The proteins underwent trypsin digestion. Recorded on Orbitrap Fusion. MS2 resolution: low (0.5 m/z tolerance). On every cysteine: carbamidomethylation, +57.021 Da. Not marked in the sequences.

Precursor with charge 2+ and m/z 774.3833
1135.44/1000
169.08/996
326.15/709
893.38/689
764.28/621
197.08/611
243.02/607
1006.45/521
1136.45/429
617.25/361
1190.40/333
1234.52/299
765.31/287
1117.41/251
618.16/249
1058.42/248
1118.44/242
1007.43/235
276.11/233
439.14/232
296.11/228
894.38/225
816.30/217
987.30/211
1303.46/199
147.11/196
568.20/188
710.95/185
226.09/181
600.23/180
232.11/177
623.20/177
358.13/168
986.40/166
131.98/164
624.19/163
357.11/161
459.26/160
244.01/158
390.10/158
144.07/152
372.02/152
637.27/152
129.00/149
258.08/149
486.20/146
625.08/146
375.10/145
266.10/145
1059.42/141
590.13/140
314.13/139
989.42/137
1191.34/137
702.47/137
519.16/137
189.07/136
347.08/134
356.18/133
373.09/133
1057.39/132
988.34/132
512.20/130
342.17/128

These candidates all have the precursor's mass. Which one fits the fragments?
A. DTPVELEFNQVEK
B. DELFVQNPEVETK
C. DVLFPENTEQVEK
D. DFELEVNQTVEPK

Chosen: A (DTPVELEFNQVEK). Per candidate, the matched b and y ions number 12 for A, 6 for B, 3 for C and 3 for D.

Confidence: almost certain
Ions assigned: y1-H2O+ = 129.00, y1+ = 147.11, a2+ = 189.07, y2-H2O+ = 258.08, y2+ = 276.11, b3-H2O+ = 296.11, b3+ = 314.13, y3-H2O+ = 357.11, y3-NH3+ = 358.13, y3+ = 375.10, y4-NH3+ = 486.20, y9++ = 568.20, y5-NH3+ = 600.23, y5+ = 617.25, b6-H2O+ = 637.27, y6+ = 764.28, y7+ = 893.38, y7+ M+1 = 894.38, y8-NH3+ = 989.42, y8+ = 1006.45, y8+ M+1 = 1007.43, y9+ = 1135.44, y9+ M+1 = 1136.45, y10+ = 1234.52